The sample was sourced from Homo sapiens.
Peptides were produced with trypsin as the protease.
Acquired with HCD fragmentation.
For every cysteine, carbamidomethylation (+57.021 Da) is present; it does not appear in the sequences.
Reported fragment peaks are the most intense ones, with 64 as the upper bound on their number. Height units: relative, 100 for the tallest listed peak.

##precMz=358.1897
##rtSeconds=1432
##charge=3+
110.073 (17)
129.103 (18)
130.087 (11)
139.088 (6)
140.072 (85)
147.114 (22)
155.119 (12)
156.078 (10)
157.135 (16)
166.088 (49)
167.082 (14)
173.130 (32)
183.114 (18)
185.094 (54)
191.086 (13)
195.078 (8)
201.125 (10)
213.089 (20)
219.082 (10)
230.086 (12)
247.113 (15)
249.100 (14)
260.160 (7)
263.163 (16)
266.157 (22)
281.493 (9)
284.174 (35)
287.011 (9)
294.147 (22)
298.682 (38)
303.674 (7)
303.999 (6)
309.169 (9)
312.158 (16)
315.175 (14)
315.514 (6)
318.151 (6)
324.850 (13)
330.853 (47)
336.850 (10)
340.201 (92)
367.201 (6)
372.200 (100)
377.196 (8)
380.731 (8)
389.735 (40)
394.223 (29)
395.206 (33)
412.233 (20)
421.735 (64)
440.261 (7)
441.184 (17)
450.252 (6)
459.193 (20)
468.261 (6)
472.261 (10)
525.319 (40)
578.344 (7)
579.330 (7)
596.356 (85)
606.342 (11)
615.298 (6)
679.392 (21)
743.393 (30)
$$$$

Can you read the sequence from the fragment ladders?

The 3+ precursor ion, m/z 358.1897, has neutral mass 1071.547 Da.

We read the y series from the C-terminus, starting from water plus a proton (19.018):
y1 147.114: +128.096 = K
y2 284.174: +137.060 = H
y3 412.233: +128.059 = Q
y4 525.319: +113.086 = L/I
y5 596.356: +71.037 = A
y6 743.393: +147.037 = M(+15.99)
How far from the last y ion to MH+? 329.16 = an unassigned stretch

These steps get as far as [329.16]M[+15.9949]ALQHK, leaving the gaps open. Each L may be isoleucine.

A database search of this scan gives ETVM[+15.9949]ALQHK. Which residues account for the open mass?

329.16: ETV, 329.159 by calculation
Total: 1071.538 Da calculated, 1071.547 Da from the precursor.

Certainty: almost certain
Fragment matches: {"imm H": 110.073, "y1-H2O+": 129.103, "y1-NH3+": 130.087, "y1+": 147.114, "internal-TV-CO": 173.130, "internal-TV-H2O": 183.114, "internal-M[+15.9949]A-CO": 191.086, "internal-TV": 201.125, "b2-H2O+": 213.089, "internal-M[+15.9949]A": 219.082, "internal-VM[+15.9949]": 247.113, "y4++": 263.163, "y7+++": 281.493, "y2+": 284.174, "y5++": 298.682, "b3-H2O+": 312.158, "y8+++": 315.175, "internal-VM[+15.9949]A": 318.151, "y6-CH4SO++": 340.201, "y6++": 372.200, "y7-CH4SO++": 389.735, "y3-H2O+": 394.223, "y3-NH3+": 395.206, "y3+": 412.233, "y7++": 421.735, "y8-CH4SO++": 440.261, "internal-ALQH": 450.252, "b4-H2O+": 459.193, "y8++": 472.261, "y4+": 525.319, "y5-NH3+": 579.330, "y5+": 596.356, "y6-CH4SO+": 679.392, "y6+": 743.393}